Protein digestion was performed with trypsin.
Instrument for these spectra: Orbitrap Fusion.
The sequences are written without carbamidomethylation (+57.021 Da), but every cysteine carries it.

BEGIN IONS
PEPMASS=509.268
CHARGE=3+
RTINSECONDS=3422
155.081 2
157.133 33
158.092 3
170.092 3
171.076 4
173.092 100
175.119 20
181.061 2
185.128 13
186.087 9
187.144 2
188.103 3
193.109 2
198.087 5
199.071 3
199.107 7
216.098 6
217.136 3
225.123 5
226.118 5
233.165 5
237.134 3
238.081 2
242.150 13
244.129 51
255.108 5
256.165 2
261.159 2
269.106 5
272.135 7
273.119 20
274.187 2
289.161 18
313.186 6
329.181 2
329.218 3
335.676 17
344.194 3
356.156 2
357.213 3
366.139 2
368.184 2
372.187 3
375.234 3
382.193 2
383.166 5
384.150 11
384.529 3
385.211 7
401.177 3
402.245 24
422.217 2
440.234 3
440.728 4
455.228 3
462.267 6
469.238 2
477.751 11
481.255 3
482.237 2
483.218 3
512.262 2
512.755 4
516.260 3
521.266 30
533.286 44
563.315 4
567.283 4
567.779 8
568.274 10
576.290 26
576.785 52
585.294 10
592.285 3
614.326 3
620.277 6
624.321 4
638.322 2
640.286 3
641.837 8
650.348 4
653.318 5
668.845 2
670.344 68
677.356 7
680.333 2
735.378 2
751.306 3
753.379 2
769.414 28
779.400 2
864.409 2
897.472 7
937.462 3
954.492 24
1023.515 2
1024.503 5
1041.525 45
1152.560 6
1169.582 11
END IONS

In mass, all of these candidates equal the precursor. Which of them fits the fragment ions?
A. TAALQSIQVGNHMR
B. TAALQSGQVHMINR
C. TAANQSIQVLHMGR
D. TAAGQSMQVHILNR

B, i.e. TAALQSGQVHMINR. The counts of b and y ions that match are 12 for A, 20 for B, 5 for C and 7 for D.

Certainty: 0.99
Peak annotations:
* 173.092 = b2
* 670.344 = y5
* 576.785 = y10-NH3++
* 244.129 = b3
* 1041.525 = y9
* 533.286 = y4
* 157.133 = internal AL-CO
* 521.266 = y9++
* 769.414 = y6
* 576.290 = y10-H2O++
* 954.492 = y8
* 402.245 = y3
* 273.119 = internal QSG
* 175.119 = y1
* 289.161 = y2
* 335.676 = y5++
* 185.128 = internal AL
* 242.150 = internal LQ
* 1169.582 = y10
* 477.751 = y8++
* 585.294 = y10++
* 186.087 = internal GQ
* 641.837 = y11++
* 272.135 = y2-NH3
* 897.472 = y7
* 385.211 = y6++
* 677.356 = y12++
* 1152.560 = y10-NH3
* 216.098 = internal QS
* 313.186 = internal ALQ
* 1024.503 = y9-NH3
* 269.106 = internal HM
* 255.108 = internal QSG-H2O
* 226.118 = b3-H2O
* 198.087 = internal QS-H2O
* 653.318 = y5-NH3
* 440.728 = y7-NH3++
* 512.755 = y9-NH3++
* 158.092 = y1-NH3
* 237.134 = internal VH
* 372.187 = internal SGQV
* 401.177 = internal QSGQ
* 937.462 = y8-NH3
* 481.255 = internal VHMI
* 329.218 = a4
* 188.103 = internal QS-CO
* 357.213 = b4
* 516.260 = y4-NH3
* 668.845 = y12-NH3++
* 1023.515 = y9-H2O
* 512.262 = y9-H2O++
* 469.238 = y8-NH3++
* 155.081 = b2-H2O
* 422.217 = internal GQVH
* 256.165 = internal AAL
* 329.181 = internal LQS
* 382.193 = internal HMI